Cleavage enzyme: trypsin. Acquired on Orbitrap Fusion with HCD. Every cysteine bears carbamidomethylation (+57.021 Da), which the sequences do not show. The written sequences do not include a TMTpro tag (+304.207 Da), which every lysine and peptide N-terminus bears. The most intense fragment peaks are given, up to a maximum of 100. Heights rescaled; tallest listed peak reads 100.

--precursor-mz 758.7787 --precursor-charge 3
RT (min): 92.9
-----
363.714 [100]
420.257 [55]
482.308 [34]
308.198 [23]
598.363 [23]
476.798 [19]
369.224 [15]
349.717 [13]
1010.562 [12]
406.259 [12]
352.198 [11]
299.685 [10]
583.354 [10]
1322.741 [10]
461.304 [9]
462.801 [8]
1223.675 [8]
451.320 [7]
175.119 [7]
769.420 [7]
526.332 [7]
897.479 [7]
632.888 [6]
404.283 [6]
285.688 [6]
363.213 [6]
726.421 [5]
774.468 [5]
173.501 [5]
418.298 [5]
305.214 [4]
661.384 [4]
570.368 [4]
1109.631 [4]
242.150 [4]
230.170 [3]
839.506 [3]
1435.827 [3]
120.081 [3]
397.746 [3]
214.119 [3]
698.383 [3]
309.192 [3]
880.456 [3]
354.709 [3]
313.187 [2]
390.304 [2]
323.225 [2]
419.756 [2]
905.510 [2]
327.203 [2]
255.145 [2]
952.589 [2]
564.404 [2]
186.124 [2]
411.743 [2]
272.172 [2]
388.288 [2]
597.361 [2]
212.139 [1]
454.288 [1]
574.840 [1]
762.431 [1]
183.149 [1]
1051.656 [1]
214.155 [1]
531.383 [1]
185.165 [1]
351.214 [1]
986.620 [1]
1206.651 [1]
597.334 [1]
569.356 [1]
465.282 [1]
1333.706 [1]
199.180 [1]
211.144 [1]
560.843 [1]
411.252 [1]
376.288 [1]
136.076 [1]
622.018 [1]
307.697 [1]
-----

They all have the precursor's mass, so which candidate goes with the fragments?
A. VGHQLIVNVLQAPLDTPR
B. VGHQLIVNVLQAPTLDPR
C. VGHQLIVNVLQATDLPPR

Answer: C
b and y ions matched: 24 for A, 24 for B and 27 for C.

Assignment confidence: 0.99
Marked peaks: 175.119 is y1+, 183.149 is int LP-CO, 186.124 is int VN-CO, 211.144 is int LP, 214.119 is int VN, 214.155 is int QL-CO, 242.150 is int QL, 255.145 is y2-NH3+, 272.172 is y2+, 299.685 is b3++, 305.214 is whole tag, 308.198 is int LPP, 313.187 is int VNV, 327.203 is int IVN, 351.214 is y3-H2O+, 352.198 is y3-NH3+, 354.709 is b4-H2O++, 363.714 is b4++, 369.224 is y3+, 376.288 is a1+, 404.283 is b1+, 411.252 is b5-H2O++, 411.743 is b5-NH3++, 420.257 is b5++, 461.304 is b2+, 465.282 is y4-NH3+, 476.798 is b6++, 482.308 is y4+, 526.332 is b7++, 570.368 is a3+, 574.840 is b8-NH3++, 583.354 is b8++, 597.334 is y5+, 598.363 is b3+, 632.888 is b9++, 698.383 is y6+, 726.421 is b4+, 769.420 is y7+, 839.506 is b5+, 880.456 is y8-NH3+, 897.479 is y8+, 952.589 is b6+, 1010.562 is y9+, 1051.656 is b7+, 1109.631 is y10+, 1206.651 is y11-NH3+, 1223.675 is y11+, 1322.741 is y12+, 1435.827 is y13+